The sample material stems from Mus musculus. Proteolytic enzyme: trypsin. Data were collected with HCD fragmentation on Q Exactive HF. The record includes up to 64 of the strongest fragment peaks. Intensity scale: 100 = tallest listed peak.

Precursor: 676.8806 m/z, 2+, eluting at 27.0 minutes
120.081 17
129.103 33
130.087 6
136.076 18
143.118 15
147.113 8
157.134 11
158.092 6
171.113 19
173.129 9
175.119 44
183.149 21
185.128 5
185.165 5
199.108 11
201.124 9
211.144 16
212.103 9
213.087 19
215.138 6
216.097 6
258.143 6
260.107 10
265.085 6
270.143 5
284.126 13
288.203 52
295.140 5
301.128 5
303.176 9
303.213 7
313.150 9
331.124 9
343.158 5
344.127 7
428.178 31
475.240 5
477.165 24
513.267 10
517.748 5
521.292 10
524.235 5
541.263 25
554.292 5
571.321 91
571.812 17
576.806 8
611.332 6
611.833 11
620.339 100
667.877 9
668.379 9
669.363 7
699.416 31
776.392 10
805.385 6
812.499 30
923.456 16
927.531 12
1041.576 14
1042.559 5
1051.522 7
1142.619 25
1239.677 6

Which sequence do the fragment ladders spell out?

The precursor appears at m/z 676.8806 with charge 2+; its neutral mass is 1351.747 Da.

y series from the C-terminal end, starting value H2O + H+ (19.018):
y1 175.119: +156.101 = R
y2 288.203: +113.084 = L/I
y ion 571.321: +283.118 = a gap, perhaps P + W
y ion 699.416: +128.095 = K
y ion 812.499: +113.083 = L/I
y ion 927.531: +115.032 = D
y ion 1041.576: +114.045 = N
y ion 1142.619: +101.043 = T
y ion 1239.677: +97.058 = P
Spacing between the final y ion and MH+: 113.08 = L/I

We read the b series from the N-terminus, starting from a proton (1.007):
b2 211.144: +210.137 = a gap, perhaps L/I + P
b ion 541.263: +330.119 = a stretch of undetermined residues

Putting the steps together: LPTNDLK[283.118]LR. This is not a full sequence. L = Leu or Ile.

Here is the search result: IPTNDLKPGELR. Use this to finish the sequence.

PGE accounts for the 283.118 gap (calc. 283.117).
The whole peptide comes to 1351.746 Da, against 1351.747 measured.

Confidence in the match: confident
Fragment annotation: 620.339 [y11^2+], 571.321 [y5], 288.203 [y2], 175.119 [y1], 699.416 [y6], 428.178 [PTND internal], 812.499 [y7], 541.263 [b5], 1142.619 [y10], 183.149 [a2], 171.113 [PT-28 internal], 571.812 [y10^2+], 211.144 [b2], 1041.576 [y9], 284.126 [PGE internal], 927.531 [y8], 199.108 [PT internal], 521.292 [y9^2+], 513.267 [a5], 668.379 [p-18^2+ 13C], 331.124 [TND internal], 313.150 [PTN internal], 667.877 [p-18^2+], 611.332 [y11-18^2+], 1239.677 [y11], 158.092 [y1-17], 216.097 [TN internal], 524.235 [b5-17], 554.292 [y5-17], 295.140 [PTN-18 internal]